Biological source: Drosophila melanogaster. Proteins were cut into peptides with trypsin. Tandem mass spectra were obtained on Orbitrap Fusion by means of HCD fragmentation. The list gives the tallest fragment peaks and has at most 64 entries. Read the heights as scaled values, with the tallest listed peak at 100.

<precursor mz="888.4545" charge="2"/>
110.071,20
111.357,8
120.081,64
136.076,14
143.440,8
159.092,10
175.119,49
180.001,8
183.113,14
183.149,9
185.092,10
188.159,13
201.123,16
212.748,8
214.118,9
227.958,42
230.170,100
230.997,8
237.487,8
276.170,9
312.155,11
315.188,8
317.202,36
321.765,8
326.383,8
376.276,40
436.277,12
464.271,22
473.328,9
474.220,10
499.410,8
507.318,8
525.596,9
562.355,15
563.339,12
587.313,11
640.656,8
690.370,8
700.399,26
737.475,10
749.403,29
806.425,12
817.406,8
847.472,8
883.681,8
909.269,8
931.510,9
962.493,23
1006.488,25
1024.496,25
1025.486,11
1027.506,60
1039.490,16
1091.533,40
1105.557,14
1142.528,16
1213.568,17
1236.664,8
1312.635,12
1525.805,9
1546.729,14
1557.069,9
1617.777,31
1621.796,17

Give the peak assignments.
175.12: y1+ +R; 1027.51: y9+; 1142.53: y10+ +D; 1213.57: y11+ +A; 1312.64: y12+ +V; 317.20: b1+ +[TMT6plex]-S; 464.27: b2+ +F; 563.34: b3+ +V; 749.40: b5+ +AD; 806.43: b6+ +G; 1024.50: b8+ +MS; 1006.49: b8-H2O+; 1105.56: b9-H2O+; 436.28: a2+; 120.08: immonium F; 230.17: tag ion

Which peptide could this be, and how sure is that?
[TMT6plex]-SFVADGMSVLSMFR - 99%

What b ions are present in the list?
b1, b2, b3, b5, b6 and b8.

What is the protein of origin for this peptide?
Eukaryotic translation initiation factor 3 subunit B (eIF3b, Q0E940), residues 289 to 302.

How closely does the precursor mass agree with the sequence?
Theory gives m/z 888.4547; the error is then -0.3 ppm.